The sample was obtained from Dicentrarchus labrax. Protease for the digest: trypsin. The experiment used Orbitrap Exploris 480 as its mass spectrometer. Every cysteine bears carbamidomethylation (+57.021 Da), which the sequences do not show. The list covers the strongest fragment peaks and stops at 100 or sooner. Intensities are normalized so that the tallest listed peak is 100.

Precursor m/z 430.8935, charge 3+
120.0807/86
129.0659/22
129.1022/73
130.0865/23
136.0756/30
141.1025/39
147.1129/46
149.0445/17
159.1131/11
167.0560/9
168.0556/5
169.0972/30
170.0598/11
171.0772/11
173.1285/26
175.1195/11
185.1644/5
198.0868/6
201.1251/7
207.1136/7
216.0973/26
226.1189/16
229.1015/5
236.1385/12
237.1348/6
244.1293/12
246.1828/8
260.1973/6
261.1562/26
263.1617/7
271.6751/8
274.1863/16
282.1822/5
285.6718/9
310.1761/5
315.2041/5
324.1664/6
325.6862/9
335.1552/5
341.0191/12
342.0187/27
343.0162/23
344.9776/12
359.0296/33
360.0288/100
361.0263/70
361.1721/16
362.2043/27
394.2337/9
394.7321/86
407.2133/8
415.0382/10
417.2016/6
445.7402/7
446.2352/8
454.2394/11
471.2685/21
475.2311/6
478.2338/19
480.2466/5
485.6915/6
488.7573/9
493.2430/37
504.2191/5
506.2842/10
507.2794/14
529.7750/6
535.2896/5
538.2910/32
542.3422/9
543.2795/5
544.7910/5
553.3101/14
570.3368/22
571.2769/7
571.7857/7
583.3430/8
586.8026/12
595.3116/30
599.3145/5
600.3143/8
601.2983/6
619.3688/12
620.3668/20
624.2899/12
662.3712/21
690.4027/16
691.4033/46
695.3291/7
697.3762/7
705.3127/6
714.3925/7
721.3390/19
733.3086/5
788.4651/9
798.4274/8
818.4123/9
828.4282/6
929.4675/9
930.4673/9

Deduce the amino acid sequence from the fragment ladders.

The precursor at m/z 430.8935, charge 3+, has a neutral mass of 1289.659 Da.

y series, C-terminal end first, starting from the mass of water plus a proton (19.018):
y1 147.1129: +128.0951 = K
y2 261.1562: +114.0433 = N
y3 362.2043: +101.0481 = T
y4 493.2430: +131.0387 = M
y5 624.2899: +131.0469 = M
y6 721.3390: +97.0491 = P
Last y -> MH+ (whole peptide): 569.33 = a gap, not read here

b series read N-terminus first; origin at a proton (1.007):
b2 216.0973: +215.0900 = possibly N + T, or Q + S (order not shown)
b4 471.2685: +255.1712 = possibly R + V (order not shown)
b5 570.3368: +99.0683 = V
b7 798.4274: +228.0906 = possibly M + P, or N + N (order not shown)
b8 929.4675: +131.0401 = M
Last b -> MH+ - H2O (whole peptide): 343.19 = a gap, not read here

So far the sequence reads {215.0900}{255.1712}VPMMTNK, with masses in place of the unread parts.

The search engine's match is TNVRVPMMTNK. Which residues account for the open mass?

The gap of 215.0900 is TN, calculated 215.091.
The gap of 255.1712 is VR, calculated 255.170.
Its calculated mass is 1289.658 Da, and the precursor gives 1289.659.

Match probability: 0.99
Annotated peaks: y1-18 129.1022, y1-17 130.0865, y1 147.1129, b2-18 198.0868, b2 216.0973, b4^2 236.1385, y2-17 244.1293, y2 261.1562, b5^2 285.6718, b6-17^2 325.6862, y6^2 361.1721, y3 362.2043, b4-17 454.2394, b4 471.2685, y4-18 475.2311, y8-17^2 480.2466, y8^2 488.7573, y4 493.2430, y9-17^2 529.7750, y9^2 538.2910, a5 542.3422, b5-17 553.3101, b5 570.3368, y10-17^2 586.8026, y10^2 595.3116, y5 624.2899, y6 721.3390, b7 798.4274, b8 929.4675, b8+i 930.4673